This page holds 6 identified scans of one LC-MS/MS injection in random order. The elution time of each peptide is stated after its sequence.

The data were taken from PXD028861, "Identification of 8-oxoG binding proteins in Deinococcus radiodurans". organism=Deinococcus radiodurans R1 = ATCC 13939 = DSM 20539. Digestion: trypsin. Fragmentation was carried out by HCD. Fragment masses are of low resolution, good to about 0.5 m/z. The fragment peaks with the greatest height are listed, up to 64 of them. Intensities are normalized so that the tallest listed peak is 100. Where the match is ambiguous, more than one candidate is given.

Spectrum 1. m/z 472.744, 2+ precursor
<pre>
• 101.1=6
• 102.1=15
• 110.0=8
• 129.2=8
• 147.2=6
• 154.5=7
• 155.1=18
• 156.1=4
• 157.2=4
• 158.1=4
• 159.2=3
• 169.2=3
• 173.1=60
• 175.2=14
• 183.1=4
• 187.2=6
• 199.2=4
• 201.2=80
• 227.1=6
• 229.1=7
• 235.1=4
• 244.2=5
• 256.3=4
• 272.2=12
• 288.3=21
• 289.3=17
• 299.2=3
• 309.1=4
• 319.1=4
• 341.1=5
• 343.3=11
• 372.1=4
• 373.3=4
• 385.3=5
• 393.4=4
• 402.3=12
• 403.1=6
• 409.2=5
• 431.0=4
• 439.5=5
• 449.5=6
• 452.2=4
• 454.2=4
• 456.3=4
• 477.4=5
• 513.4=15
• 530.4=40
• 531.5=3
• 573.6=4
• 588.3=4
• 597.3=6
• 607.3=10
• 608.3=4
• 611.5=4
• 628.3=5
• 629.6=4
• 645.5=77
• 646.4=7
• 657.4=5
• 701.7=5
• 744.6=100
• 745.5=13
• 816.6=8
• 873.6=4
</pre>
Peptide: AEVDQINR
Estimated confidence: near certain
Other possibilities: none found
Peak assignments:
- y1, 175.2
- y3, 402.3
- y4, 530.4
- y5, 645.5
- y6, 744.6
- y7, 873.6
- b2, 201.2
- y3-NH3, 385.3
- y4-NH3, 513.4
- b2-H2O, 183.1
- a2, 173.1
- a3 or y2-NH3, 272.2
- y4 isotope, 531.5
- y5 isotope, 646.4
- y6 isotope, 745.5
Recorded at 24.6 min

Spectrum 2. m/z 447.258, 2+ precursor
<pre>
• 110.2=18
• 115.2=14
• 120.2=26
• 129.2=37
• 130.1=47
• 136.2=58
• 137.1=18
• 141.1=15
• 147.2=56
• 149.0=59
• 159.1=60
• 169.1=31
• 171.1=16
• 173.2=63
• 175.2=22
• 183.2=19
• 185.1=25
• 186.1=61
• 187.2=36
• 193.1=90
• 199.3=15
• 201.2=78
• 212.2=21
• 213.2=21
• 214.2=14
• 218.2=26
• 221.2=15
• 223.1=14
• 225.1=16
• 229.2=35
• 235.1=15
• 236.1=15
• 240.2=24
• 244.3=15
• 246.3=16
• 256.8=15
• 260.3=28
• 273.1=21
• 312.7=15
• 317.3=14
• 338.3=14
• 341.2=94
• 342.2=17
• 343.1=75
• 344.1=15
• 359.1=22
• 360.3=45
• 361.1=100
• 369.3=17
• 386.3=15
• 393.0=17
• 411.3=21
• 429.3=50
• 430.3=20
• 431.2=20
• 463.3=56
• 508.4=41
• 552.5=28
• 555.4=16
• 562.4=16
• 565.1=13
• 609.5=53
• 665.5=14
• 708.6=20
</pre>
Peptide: ANVTFTLK
Estimated confidence: near certain
Other possibilities: none found
Peak assignments:
- y1, 147.2
- y2, 260.3
- y4, 508.4
- y5, 609.5
- y6, 708.6
- b2, 186.1
- b4, 386.3
- y1-H2O, 129.2
- b2-NH3, 169.1
- immonium F, 120.2
Recorded at 52.0 min

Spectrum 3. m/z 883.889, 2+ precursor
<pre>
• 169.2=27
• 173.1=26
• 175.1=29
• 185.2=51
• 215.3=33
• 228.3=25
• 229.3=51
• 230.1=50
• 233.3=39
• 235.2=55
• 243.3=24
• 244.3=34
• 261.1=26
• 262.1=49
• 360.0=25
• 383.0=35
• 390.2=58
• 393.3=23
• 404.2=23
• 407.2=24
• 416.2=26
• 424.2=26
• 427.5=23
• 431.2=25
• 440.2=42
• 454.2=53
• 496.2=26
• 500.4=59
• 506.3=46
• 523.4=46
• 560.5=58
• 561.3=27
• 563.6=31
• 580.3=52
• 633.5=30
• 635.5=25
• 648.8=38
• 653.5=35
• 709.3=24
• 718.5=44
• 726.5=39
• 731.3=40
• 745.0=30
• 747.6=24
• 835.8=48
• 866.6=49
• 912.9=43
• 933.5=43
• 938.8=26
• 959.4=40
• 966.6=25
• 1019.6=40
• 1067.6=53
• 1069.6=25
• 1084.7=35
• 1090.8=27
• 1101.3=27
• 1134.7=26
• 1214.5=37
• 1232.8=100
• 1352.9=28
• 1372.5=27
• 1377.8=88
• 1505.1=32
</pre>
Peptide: M(+15.99)LEYFTAADADYGQR
Estimated confidence: near certain
Other possibilities: none found
Peak assignments:
- y1, 175.1
- y4, 523.4
- y6, 709.3
- y9, 966.6
- y10, 1067.6
- y11, 1214.5
- y12, 1377.8
- b2, 261.1
- b3, 390.2
- b2-H2O, 243.3
- a2, 233.3
Recorded at 73.1 min

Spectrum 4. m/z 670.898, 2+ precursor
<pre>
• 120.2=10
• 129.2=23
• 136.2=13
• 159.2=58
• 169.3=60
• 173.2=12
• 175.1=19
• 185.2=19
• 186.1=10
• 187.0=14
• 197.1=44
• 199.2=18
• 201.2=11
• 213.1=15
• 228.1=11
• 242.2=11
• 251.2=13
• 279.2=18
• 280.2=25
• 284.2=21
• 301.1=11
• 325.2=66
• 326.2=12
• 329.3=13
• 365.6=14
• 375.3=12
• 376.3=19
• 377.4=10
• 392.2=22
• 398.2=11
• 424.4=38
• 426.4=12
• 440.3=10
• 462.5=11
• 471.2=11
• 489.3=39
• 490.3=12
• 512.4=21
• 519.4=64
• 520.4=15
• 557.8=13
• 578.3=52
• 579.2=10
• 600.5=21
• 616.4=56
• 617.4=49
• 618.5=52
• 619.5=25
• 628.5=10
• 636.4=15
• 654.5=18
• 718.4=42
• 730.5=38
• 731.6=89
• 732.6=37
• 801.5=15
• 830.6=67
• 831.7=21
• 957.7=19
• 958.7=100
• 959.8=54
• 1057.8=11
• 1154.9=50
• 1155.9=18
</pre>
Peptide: SVPVQVLVSTGVR
Estimated confidence: near certain
Other possibilities: none found
Peak assignments:
- y1, 175.1
- y5, 519.4
- y6, 618.5
- y7, 731.6
- y8, 830.6
- y9, 958.7
- y10, 1057.8
- y11, 1154.9
- y11++, 578.3
- b3, 284.2
- y6-H2O, 600.5
- b2-H2O, 169.3
- a2, 159.2
- y5 isotope, 520.4
- y6 isotope, 619.5
- y7 isotope, 732.6
- y8 isotope, 831.7
- y9 isotope, 959.8
- y11 isotope, 1155.9
Recorded at 71.3 min

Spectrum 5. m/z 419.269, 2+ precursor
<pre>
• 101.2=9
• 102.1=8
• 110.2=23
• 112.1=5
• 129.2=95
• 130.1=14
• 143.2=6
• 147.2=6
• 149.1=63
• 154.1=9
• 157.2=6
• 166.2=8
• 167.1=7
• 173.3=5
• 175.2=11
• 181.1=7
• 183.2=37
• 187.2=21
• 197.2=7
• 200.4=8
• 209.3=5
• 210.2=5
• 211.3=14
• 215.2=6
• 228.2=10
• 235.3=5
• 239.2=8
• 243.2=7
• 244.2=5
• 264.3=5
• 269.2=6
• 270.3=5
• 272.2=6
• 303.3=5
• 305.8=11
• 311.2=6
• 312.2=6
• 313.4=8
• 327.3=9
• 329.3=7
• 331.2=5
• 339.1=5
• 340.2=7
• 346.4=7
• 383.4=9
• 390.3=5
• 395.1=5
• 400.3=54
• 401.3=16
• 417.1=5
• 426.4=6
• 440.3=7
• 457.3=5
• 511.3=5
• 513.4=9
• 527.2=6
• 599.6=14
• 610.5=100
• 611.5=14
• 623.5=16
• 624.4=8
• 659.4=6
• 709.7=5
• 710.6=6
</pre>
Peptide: KVPLPAGR
Estimated confidence: near certain
Other possibilities: none found
Peak assignments:
- y1, 175.2
- y3, 303.3
- y4, 400.3
- y5, 513.4
- y6, 610.5
- y6++, 305.8
- b2, 228.2
- y1-H2O, 157.2
- y2-NH3, 215.2
- b2-H2O, 210.2
- b2-NH3, 211.3
- a1, 101.2
- y4 isotope, 401.3
- y6 isotope, 611.5
Recorded at 22.8 min

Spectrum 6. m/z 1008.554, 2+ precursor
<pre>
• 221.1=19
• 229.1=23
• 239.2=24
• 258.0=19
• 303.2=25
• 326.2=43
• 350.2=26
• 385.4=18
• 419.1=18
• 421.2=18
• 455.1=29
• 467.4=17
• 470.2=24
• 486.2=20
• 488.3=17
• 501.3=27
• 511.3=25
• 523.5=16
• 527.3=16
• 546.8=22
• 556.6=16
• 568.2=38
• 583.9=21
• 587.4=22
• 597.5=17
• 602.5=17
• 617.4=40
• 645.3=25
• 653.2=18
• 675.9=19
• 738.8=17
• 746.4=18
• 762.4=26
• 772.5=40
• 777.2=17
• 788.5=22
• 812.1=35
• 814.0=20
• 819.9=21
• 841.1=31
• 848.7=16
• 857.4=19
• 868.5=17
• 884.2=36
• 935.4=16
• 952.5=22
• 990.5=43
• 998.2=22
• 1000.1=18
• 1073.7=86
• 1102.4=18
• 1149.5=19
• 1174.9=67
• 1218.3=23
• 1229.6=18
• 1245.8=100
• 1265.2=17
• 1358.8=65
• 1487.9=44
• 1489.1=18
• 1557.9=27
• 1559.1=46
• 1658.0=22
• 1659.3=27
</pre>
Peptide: AVSSLAEIATPVDIVEVFR
Estimated confidence: near certain
Other possibilities: none found
Peak assignments:
- y3, 421.2
- y6, 762.4
- y9, 1073.7
- y10, 1174.9
- y11, 1245.8
- y12, 1358.8
- y13, 1487.9
- y14, 1559.1
- b3, 258.0
- b6-H2O, 511.3
- a6, 501.3
Recorded at 118.7 min